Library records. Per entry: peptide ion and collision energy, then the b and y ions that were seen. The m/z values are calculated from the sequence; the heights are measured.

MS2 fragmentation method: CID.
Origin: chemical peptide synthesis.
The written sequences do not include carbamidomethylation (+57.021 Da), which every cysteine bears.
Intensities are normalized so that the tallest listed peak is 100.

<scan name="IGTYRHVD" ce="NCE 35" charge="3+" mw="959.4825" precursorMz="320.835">
<mass_to_charge>233.1132 364.6956 395.6957 414.2298 424.2065</mass_to_charge>
<i>1 3 8 2 100</i>
<annotation>"y2" "b6++" "y6++" "b7++" "y7++"</annotation>
</scan>

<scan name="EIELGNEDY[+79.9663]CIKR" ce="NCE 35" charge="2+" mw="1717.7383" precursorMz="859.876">
<mass_to_charge>303.2139 372.1765 416.2980 467.6963 485.2606 532.2175 542.2820 576.3286 589.2390 617.7498 656.3250 674.2917 738.8130 772.8206 785.3676 795.3551 819.3583 900.3945 934.3853 1063.4279 1143.4242 1177.4707 1234.4922 1303.4548 1347.5763 1416.5389 1544.6339</mass_to_charge>
<i>4 6 6 11 6 3 3 10 9 44 7 100 31 11 12 43 77 7 22 9 3 18 48 2 9 3 6</i>
<annotation>"y2" "b3" "y3" "y6++" "b4" "y7++" "b5" "y4" "y8++" "y9++" "b6" "y10++" "y11++" "b12++" "b7" "y12++" "y5" "b8" "y6" "y7" "b9" "y8" "y9" "b10" "y10" "b11" "b12"</annotation>
</scan>

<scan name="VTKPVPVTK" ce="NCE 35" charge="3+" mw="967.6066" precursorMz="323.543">
<mass_to_charge>147.1128 201.1234 213.6392 222.6445 248.1605 263.1734 311.6998 347.2289 361.2340 384.7525 411.7578 426.2711 435.2764 444.2816 525.3395 640.4028</mass_to_charge>
<i>2 8 2 100 8 37 17 21 4 29 1 5 64 72 25 10</i>
<annotation>"y1" "b2" "b4++" "y4++" "y2" "b5++" "b6++" "y3" "b7++" "y7++" "b8++" "b4" "y8++" "y4" "b5" "y6"</annotation>
</scan>

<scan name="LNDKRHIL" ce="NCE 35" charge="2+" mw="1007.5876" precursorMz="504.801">
<mass_to_charge>228.1343 245.1860 333.7241 343.1612 382.2449 391.2376 439.2538 448.2591 538.3460 627.3573 666.4410 764.4162 781.4679 895.5108</mass_to_charge>
<i>6 4 15 14 18 14 100 69 8 5 23 9 10 2</i>
<annotation>"b2" "y2" "y5++" "b3" "y3" "y6++" "b7++" "y7++" "y4" "b5" "y5" "b6" "y6" "y7"</annotation>
</scan>

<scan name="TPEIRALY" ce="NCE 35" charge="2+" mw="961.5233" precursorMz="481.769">
<mass_to_charge>182.0812 199.1077 295.1652 299.1714 328.1503 334.6899 366.2024 382.7187 391.2320 431.2451 441.2344 522.3035 597.3355 635.3875 668.3726 764.4301 781.4567 861.4828</mass_to_charge>
<i>20 9 3 2 6 4 1 10 37 100 4 12 5 15 8 31 28 4</i>
<annotation>"y1" "b2" "y2" "b5++" "b3" "b6++" "y3" "y6++" "b7++" "y7++" "b4" "y4" "b5" "y5" "b6" "y6" "b7" "y7"</annotation>
</scan>

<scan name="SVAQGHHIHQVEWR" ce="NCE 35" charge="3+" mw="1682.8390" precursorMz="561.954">
<mass_to_charge>187.1077 258.1448 361.1983 427.7170 484.2591 490.2408 548.2758 552.7885 580.2838 589.3093 597.8100 621.3180 649.8287 662.3312 713.8580 717.3427 749.3765 830.4268 854.4268 967.4857</mass_to_charge>
<i>5 2 20 9 12 3 7 8 2 6 4 5 16 24 9 11 100 4 5 3</i>
<annotation>"b2" "b3" "y2" "y6++" "y7++" "y3" "b10++" "y8++" "b6" "y4" "b11++" "y9++" "y10++" "b12++" "y11++" "b7" "y12++" "b8" "y6" "b9"</annotation>
</scan>

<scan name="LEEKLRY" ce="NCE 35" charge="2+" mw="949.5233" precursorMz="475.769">
<mass_to_charge>182.0812 243.1339 290.1843 338.1823 354.7056 372.1765 385.2320 419.2269 451.2664 500.2715 579.3613 613.3555 708.4039 769.4567 837.4465</mass_to_charge>
<i>8 35 2 21 37 8 37 17 38 2 38 4 100 4 9</i>
<annotation>"y1" "b2" "y4++" "y2" "y5++" "b3" "b6++" "y6++" "y3" "b4" "y4" "b5" "y5" "b6" "y6"</annotation>
</scan>

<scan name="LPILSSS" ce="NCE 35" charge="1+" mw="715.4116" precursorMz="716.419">
<mass_to_charge>211.1441 280.1139 324.2282 393.1980 437.3122 506.2820 524.3442 603.3348 611.3763</mass_to_charge>
<i>15 17 100 61 83 45 71 33 31</i>
<annotation>"b2" "y3" "b3" "y4" "b4" "y5" "b5" "y6" "b6"</annotation>
</scan>

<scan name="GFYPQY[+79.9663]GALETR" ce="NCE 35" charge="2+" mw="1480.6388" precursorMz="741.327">
<mass_to_charge>276.1666 368.1605 405.2092 518.2933 557.7501 593.2719 639.2817 646.3519 712.8159 836.3015 889.3815 893.3229 964.3600 1077.4441 1114.4929 1206.4867 1307.5344</mass_to_charge>
<i>2 2 3 2 100 3 25 4 8 3 2 1 2 4 13 2 1</i>
<annotation>"y2" "b3" "y3" "y4" "y9++" "b5" "y10++" "y6" "y11++" "b6" "y7" "b7" "b8" "b9" "y9" "b10" "b11"</annotation>
</scan>